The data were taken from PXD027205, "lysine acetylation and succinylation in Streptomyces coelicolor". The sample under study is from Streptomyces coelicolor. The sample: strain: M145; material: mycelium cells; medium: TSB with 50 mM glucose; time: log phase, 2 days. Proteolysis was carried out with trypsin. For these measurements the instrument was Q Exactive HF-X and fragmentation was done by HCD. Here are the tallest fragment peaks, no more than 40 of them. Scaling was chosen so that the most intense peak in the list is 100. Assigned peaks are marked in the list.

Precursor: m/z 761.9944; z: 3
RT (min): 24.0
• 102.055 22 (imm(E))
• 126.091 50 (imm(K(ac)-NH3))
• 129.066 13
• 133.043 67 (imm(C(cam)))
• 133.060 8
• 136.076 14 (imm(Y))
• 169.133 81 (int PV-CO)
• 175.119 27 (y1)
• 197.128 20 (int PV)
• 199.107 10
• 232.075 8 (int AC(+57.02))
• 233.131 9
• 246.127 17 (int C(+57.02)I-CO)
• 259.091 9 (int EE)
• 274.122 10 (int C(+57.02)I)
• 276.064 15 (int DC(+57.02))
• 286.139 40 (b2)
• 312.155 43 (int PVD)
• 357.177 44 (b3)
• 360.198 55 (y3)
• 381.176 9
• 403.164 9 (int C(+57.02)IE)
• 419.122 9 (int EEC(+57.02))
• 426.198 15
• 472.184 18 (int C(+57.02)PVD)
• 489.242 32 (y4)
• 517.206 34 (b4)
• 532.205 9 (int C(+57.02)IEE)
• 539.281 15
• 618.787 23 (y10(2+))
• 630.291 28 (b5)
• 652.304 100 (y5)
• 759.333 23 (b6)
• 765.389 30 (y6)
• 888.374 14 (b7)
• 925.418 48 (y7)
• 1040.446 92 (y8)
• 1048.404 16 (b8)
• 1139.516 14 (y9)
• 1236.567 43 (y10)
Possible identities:
1. DK(+42.01)AC(+57.02)IEEC(+57.02)PVDC(+57.02)IYEGQR (0.99)
Modifications: acetylation on K2, carbamidomethylation on C4, carbamidomethylation on C8 and carbamidomethylation on C12; Elemental formula: C93H146N26O35S3; Calculated mass: 2282.9606 Da; Share of listed intensity explained: 93%; Backbone bonds with an ion: 15 of 17; Organism: Streptomyces coelicolor; Order not fixed by the main ion series: D1-K2, G16-Q17